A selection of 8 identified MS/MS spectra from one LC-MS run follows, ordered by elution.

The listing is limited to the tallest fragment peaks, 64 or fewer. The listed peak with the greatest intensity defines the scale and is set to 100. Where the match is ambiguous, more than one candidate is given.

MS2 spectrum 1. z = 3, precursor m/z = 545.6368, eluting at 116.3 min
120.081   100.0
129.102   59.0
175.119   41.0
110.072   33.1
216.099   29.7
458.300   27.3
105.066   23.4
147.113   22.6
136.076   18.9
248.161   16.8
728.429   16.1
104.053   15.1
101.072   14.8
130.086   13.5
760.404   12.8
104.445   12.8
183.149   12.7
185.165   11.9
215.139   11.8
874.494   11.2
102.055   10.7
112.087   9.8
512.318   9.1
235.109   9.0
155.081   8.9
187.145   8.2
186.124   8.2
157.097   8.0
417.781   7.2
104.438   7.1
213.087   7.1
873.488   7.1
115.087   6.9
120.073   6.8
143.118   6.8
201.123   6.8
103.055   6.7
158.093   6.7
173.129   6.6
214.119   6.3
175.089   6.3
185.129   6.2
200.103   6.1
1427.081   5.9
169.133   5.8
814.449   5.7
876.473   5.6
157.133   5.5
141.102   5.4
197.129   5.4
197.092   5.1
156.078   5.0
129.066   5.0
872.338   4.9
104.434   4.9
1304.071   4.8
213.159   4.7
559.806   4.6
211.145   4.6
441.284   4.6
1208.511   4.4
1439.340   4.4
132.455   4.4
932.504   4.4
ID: KVGVGAM(ox)TFGNVPITK [high]
Mods: oxidation on M7; Precursor error: +1.5 ppm
Fragment matches: 104.053 = immonium M, 120.081 = immonium F, 129.102 = y1-H2O, 130.086 = y1-NH3, 147.113 = y1, 211.145 = b2-NH3, 214.119 = internal-GVG, 248.161 = y2, 441.284 = b5, 458.300 = y4, 512.318 = b6, 728.429 = y7, 760.404 = b8

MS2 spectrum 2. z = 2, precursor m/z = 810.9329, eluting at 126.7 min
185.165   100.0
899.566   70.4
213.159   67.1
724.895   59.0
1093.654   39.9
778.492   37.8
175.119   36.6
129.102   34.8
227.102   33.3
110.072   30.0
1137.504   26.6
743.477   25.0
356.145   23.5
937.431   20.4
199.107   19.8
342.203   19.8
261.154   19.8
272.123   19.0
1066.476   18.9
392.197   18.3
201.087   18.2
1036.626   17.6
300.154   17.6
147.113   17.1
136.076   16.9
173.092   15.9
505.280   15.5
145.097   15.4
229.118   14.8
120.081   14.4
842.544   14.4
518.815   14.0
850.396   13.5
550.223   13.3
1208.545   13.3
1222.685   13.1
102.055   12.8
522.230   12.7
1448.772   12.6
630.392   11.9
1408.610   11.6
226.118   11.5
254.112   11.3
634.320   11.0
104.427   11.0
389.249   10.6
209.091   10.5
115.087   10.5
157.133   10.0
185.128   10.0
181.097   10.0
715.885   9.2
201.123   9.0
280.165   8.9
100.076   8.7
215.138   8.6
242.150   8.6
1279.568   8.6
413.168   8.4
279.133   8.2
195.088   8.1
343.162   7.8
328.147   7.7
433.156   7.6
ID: ATPEEGHGVLQLTIR [high]
Mods: none; Precursor error: -7.3 ppm
Fragment matches: 102.055 = immonium E, 110.072 = immonium H, 145.097 = a2, 173.092 = b2, 175.119 = y1, 242.150 = a3, 328.147 = internal-TPE, 356.145 = internal-PEE, 389.249 = y3, 413.168 = internal-PEEG, 518.815 = y9^2+, 550.223 = internal-PEEGH, 630.392 = y5, 715.885 = y13-H2O^2+, 724.895 = y13^2+, 743.477 = y6, 842.544 = y7, 899.566 = y8, 1036.626 = y9, 1093.654 = y10, 1222.685 = y11, 1448.772 = y13
Likely co-fragmented peptide: LVEAAAESSEELMNK, charge 2, m/z 810.89; its peaks: 147.113 = y1, 213.159 = b2, 261.154 = y2, 342.203 = b3, 392.197 = y3, 505.280 = y4, 634.320 = y5, 850.396 = y7, 937.431 = y8, 1066.476 = y9, 1137.504 = y10, 1208.545 = y11

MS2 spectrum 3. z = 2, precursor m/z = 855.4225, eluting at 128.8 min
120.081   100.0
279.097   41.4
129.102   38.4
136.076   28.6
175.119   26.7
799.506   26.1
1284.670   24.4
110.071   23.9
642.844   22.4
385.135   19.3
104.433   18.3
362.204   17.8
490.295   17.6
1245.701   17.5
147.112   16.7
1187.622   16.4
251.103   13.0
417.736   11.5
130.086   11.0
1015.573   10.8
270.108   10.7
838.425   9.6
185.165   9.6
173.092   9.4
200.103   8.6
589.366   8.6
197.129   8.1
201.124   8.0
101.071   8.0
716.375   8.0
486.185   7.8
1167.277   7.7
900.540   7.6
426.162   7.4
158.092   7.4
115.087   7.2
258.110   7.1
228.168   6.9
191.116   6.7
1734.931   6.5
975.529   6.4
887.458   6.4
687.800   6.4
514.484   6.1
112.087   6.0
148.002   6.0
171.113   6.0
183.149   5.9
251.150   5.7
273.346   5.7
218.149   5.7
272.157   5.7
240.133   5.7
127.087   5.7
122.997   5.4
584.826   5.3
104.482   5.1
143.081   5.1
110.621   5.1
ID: YDFPGDDTPIVKGSAK [very high]
Mods: none; Precursor error: -0.2 ppm
Fragment matches: 120.081 = immonium F, 129.102 = y1-H2O, 130.086 = y1-NH3, 136.076 = immonium Y, 147.112 = y1, 201.124 = y2-NH3, 218.149 = y2, 228.168 = internal-VK, 251.103 = a2, 270.108 = internal-PGD, 279.097 = b2, 362.204 = y4, 385.135 = internal-PGDD, 426.162 = b3, 486.185 = internal-PGDDT, 490.295 = y5, 589.366 = y6, 642.844 = y13^2+, 716.375 = y14^2+, 799.506 = y8, 900.540 = y9, 1015.573 = y10, 1187.622 = y12, 1284.670 = y13

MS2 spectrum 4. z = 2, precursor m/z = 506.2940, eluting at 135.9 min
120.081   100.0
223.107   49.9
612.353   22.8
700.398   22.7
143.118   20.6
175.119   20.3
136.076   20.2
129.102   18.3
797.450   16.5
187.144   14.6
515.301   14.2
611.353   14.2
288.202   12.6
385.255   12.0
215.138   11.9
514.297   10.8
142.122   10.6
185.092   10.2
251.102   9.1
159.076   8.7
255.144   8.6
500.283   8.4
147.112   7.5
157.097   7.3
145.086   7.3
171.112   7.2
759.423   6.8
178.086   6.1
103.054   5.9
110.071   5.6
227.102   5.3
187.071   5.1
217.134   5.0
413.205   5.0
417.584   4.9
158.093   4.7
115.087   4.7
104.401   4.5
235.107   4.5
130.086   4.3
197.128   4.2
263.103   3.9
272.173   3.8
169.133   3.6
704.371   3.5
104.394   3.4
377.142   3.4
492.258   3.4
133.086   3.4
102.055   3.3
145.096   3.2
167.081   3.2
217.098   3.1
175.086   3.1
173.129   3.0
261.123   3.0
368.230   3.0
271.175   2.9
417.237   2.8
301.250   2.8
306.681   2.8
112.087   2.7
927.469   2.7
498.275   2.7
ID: ITPSLDLPR [very high]
Mods: none; Precursor error: -2.6 ppm
Fragment matches: 112.087 = immonium R-NH3, 158.093 = y1-NH3, 175.119 = y1, 187.144 = a2, 197.128 = b2-H2O, 215.138 = b2, 255.144 = y2-NH3, 272.173 = y2, 368.230 = y3-NH3, 385.255 = y3, 413.205 = internal-PSLD, 500.283 = y4, 700.398 = y6, 797.450 = y7

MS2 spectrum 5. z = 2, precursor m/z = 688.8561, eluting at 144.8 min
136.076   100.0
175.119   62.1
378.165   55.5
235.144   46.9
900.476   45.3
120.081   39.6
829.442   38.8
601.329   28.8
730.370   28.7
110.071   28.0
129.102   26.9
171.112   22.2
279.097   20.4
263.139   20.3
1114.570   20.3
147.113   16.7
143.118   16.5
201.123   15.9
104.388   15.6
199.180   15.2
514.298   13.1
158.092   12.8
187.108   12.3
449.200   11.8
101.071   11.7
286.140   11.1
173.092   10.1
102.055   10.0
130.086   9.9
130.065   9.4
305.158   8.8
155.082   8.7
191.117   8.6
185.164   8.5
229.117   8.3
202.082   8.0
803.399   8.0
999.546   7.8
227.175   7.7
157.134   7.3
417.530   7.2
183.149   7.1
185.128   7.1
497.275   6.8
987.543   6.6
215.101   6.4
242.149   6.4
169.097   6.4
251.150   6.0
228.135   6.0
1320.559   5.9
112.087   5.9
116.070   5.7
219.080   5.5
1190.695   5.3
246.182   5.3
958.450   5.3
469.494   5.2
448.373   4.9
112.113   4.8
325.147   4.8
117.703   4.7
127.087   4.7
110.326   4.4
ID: VYDVAVESPLER [very high]
Mods: none; Precursor error: -0.5 ppm
Fragment matches: 102.055 = immonium E, 112.087 = immonium R-NH3, 136.076 = immonium Y, 143.118 = internal-VA-CO, 158.092 = y1-NH3, 171.112 = internal-VA, 175.119 = y1, 187.108 = internal-DV-CO, 201.123 = internal-VE-CO, 215.101 = internal-DV, 229.117 = internal-VE, 235.144 = a2, 263.139 = b2, 279.097 = internal-YD, 286.140 = internal-DVA, 378.165 = b3, 449.200 = internal-YDVA, 497.275 = y4-NH3, 514.298 = y4, 601.329 = y5, 730.370 = y6, 829.442 = y7, 900.476 = y8, 999.546 = y9, 1114.570 = y10

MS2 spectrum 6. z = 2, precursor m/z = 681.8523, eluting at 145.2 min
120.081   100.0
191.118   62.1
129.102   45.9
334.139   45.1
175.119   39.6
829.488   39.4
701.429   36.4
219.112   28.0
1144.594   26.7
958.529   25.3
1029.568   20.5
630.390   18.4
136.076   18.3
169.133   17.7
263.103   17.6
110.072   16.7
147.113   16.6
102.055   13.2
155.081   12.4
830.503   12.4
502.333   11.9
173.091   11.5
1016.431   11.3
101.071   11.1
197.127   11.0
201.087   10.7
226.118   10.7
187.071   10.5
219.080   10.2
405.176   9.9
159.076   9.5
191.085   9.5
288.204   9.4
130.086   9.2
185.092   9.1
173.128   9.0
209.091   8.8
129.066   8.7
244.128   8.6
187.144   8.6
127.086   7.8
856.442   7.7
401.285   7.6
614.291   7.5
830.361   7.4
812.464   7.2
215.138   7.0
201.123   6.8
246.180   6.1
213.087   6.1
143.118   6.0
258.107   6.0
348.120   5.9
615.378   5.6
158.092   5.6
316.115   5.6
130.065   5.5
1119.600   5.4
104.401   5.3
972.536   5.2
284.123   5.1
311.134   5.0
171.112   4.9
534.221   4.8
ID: AFDAEQAQTLIR [very high]
Mods: none; Precursor error: -2.8 ppm
Fragment matches: 101.071 = immonium Q, 102.055 = immonium E, 120.081 = immonium F, 158.092 = y1-NH3, 159.076 = internal-DA-CO, 173.091 = internal-AE-CO, 175.119 = y1, 187.071 = internal-DA, 187.144 = internal-TL-CO, 191.118 = a2, 197.127 = internal-TL-H2O, 201.087 = internal-AE, 215.138 = internal-TL, 219.112 = b2, 258.107 = internal-EQ, 263.103 = internal-FD, 288.204 = y2, 316.115 = internal-DAE, 334.139 = b3, 401.285 = y3, 405.176 = b4, 502.333 = y4, 534.221 = b5, 630.390 = y5, 701.429 = y6, 812.464 = y7-NH3, 829.488 = y7, 958.529 = y8, 1029.568 = y9, 1144.594 = y10

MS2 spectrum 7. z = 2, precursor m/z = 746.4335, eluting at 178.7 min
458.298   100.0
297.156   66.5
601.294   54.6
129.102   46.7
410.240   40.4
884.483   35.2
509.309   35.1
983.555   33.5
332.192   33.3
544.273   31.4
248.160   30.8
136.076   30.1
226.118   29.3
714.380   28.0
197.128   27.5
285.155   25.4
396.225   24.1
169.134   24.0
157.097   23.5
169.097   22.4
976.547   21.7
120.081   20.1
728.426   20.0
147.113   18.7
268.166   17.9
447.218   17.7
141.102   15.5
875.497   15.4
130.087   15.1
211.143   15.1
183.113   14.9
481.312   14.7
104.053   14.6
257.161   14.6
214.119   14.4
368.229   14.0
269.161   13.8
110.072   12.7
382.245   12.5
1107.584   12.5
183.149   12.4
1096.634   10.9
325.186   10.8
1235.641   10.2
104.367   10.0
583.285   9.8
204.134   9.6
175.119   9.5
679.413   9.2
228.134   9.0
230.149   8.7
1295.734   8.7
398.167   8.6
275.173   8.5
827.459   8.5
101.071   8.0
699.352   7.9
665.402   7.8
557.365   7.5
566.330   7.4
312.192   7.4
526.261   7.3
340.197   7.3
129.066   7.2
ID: VPAGAIVGIIGPNGAGK at M+1 [high]
Mods: none
Fragment matches: 129.102 = y1-H2O, 130.087 = y1-NH3, 147.113 = y1, 169.134 = a2, 197.128 = b2, 204.134 = y2, 257.161 = y3-H2O, 268.166 = b3, 275.173 = y3, 325.186 = b4, 332.192 = y4, 368.229 = a5, 396.225 = b5, 481.312 = a6, 509.309 = b6, 526.261 = y6-NH3, 583.285 = y7-NH3, 665.402 = b8
Likely co-fragmented peptide: VGVGAMTFGNVPITK, charge 2, m/z 745.90; its peaks: 157.097 = b2, 248.160 = y2, 458.298 = y4, 557.365 = y5, 728.426 = y7, 875.497 = y8, 976.547 = y9, 1107.584 = y10, 1235.641 = y12

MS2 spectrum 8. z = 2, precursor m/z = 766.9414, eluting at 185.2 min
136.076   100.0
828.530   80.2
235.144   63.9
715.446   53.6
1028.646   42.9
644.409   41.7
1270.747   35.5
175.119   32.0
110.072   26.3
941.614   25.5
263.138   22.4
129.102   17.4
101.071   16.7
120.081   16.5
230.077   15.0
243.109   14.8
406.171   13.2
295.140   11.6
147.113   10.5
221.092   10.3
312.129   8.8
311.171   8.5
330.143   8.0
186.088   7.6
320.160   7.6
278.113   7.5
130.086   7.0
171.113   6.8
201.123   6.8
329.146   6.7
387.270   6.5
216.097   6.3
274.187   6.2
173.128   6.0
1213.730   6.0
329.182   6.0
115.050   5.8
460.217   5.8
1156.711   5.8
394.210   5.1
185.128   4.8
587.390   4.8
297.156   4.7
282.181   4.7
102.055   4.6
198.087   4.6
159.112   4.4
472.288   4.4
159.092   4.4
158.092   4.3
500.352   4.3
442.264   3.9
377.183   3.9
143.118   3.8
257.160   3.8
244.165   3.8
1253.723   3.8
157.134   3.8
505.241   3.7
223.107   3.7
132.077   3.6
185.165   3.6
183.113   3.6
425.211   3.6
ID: VYGGQSILAGSIIVR [very high]
Mods: none; Precursor error: -2.6 ppm
Fragment matches: 101.071 = immonium Q, 115.050 = internal-GG, 136.076 = immonium Y, 157.134 = internal-LA-CO, 158.092 = y1-NH3, 173.128 = internal-SI-CO, 175.119 = y1, 183.113 = internal-SI-H2O, 185.128 = internal-LA, 186.088 = internal-GQ, 198.087 = internal-QS-H2O, 201.123 = internal-SI, 216.097 = internal-QS, 221.092 = internal-YG, 235.144 = a2, 243.109 = internal-GGQ, 257.160 = y2-NH3, 263.138 = b2, 274.187 = y2, 278.113 = internal-YGG, 311.171 = internal-QSI-H2O, 320.160 = b3, 329.182 = internal-QSI, 330.143 = internal-GGQS, 377.183 = b4, 387.270 = y3, 406.171 = internal-YGGQ, 442.264 = internal-QSIL, 500.352 = y4, 505.241 = b5, 587.390 = y5, 644.409 = y6, 715.446 = y7, 828.530 = y8, 941.614 = y9, 1028.646 = y10, 1156.711 = y11, 1213.730 = y12, 1253.723 = y13-NH3, 1270.747 = y13

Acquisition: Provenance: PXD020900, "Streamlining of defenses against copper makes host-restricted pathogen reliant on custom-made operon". The sample was sourced from Bordetella bronchiseptica. The sample: material: cells; medium: Stainer-Scholte medium. Proteolysis was carried out with trypsin. Spectrometer: Q Exactive.